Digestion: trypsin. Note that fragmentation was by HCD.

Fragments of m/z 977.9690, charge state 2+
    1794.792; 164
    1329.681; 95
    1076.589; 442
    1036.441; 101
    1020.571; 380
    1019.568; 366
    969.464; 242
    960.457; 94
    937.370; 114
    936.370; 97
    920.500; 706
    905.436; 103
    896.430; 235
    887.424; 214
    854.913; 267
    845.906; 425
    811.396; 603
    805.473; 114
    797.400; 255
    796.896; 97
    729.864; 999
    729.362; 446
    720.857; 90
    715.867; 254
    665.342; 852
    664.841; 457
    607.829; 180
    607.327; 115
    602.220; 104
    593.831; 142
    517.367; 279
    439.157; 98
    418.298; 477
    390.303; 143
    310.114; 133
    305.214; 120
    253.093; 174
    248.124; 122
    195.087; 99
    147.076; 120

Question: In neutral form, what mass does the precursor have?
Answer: Neutral mass = 2 × (m/z − 1.00728) = 1953.923 Da.

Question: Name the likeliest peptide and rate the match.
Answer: (tmtpro)-IVSSNDVGHDEYSTQ (confidence 99%)

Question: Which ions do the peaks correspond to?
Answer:
y1 +Q: 147.076
y2 +T: 248.124
y8: 936.370
b1 +(tmtpro)-I: 418.298
b2 +V: 517.367
b5 +SSN: 805.473
b6 +D: 920.500
b7 +V: 1019.568
b8 +G: 1076.589
b9++ +H: 607.327
b10++ +D: 664.841
b11++ +E: 729.362
a1: 390.303
precursor-NH3++: 969.464
GH internal: 195.087
HD internal: 253.093
GHD internal: 310.114
GHDE internal: 439.157
tag ion: 305.214
y8 M+1: 937.370
b7 M+1: 1020.571